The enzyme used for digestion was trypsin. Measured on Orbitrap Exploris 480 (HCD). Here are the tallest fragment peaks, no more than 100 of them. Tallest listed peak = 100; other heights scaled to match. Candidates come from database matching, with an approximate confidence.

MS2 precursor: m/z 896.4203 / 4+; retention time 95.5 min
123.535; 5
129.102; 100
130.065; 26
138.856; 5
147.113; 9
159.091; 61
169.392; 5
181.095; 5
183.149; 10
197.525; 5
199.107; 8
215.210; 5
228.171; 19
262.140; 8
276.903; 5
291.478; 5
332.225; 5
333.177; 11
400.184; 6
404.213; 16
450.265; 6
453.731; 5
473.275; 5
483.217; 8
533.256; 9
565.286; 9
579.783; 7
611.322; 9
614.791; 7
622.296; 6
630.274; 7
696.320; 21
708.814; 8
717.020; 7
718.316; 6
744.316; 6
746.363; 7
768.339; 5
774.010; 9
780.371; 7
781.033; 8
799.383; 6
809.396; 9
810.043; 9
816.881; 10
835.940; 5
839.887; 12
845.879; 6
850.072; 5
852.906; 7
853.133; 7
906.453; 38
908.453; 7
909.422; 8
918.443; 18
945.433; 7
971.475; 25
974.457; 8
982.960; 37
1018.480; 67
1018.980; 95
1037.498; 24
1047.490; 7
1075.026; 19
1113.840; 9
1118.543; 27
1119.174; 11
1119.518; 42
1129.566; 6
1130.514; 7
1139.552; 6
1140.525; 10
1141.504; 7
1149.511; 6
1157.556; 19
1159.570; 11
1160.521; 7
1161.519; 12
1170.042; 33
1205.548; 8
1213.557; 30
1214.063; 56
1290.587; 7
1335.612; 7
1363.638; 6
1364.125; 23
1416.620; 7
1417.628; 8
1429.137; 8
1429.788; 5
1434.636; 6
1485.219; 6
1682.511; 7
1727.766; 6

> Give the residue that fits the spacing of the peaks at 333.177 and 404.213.
Difference 71.036, in line with alanine (A) (residue mass 71.037).

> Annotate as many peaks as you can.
[(147.113, "y1 +K"), (262.140, "y2 +D"), (333.177, "y3 +A"), (404.213, "y4 +A"), (533.256, "y5 +E"), (696.320, "y6 +Y"), (809.396, "y7 +I"), (906.453, "y8 +P"), (453.731, "y8^2"), (1037.498, "y9 +M"), (780.371, "y13^2"), (918.443, "y15^2 +YI"), (982.960, "y16^2 +E"), (1018.480, "y17^2 +A"), (1075.026, "y18^2 +L"), (717.020, "y18^3"), (1118.543, "y19^2 +S"), (1170.042, "y20^2 +C"), (1213.557, "y21^2 +S"), (1363.638, "y24^2 +GGW"), (909.422, "y24^3"), (1119.174, "y30^3"), (1727.766, "y31^2 +V"), (228.171, "b2 +KV"), (971.475, "b10"), (1157.556, "b11 +W"), (1434.636, "b14 +SCS"), (129.102, "y1-H2O"), (974.457, "y16-NH3^2"), (1161.519, "y20-NH3^2"), (1139.552, "b11-H2O"), (1140.525, "b11-NH3"), (1416.620, "b14-H2O"), (708.814, "b14-H2O^2"), (1129.566, "a11"), (181.095, "int. PT-H2O"), (199.107, "int. PT"), (400.184, "int. PTSN"), (630.274, "int. PTSNTE"), (159.091, "immonium W"), (1018.980, "y17^2 iso1"), (1119.518, "y30^3 iso1"), (1214.063, "y21^2 iso1"), (1417.628, "b14-H2O iso1")]

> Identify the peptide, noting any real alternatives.
KVPTSNTEGGWSCSLAEYIRHNDMPIYEAADK
Certainty: 0.99